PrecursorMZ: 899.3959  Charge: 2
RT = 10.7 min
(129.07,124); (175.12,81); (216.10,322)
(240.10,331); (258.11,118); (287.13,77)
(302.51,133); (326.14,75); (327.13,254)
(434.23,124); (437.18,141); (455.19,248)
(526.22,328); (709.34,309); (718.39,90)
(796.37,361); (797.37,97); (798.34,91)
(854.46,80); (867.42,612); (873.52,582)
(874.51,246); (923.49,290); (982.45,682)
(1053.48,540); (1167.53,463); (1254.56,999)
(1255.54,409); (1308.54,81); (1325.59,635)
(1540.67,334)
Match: EQSQASNADASSSTSATR 0.99
Molecular formula: C67H112N24O34; Explained intensity: 75%; Bond coverage: 11 of 17; Measured neutral mass: 1796.777 Da; Order taken from the database: E1-Q2, S3-Q4, S12-T14, S15-T17
Explained peaks: 175.12 y1; 434.23 y4; 709.34 y7; 796.37 y8; 867.42 y9; 982.45 y10; 1053.48 y11; 1167.53 y12; 1254.56 y13; 1325.59 y14; 1540.67 y16; 258.11 b2; 240.10 b2-H2O; 327.13 b3-H2O; 455.19 b4-H2O; 526.22 b5-H2O; 798.34 b8-H2O; 216.10 int. QS; 287.13 int. SQA

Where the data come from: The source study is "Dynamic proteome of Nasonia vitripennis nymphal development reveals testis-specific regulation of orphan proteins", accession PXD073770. Species of origin: Nasonia vitripennis. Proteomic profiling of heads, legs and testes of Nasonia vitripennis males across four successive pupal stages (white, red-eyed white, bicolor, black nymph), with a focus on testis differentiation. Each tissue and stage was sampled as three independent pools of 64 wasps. The digesting enzyme was trypsin. Acquired on Q Exactive HF.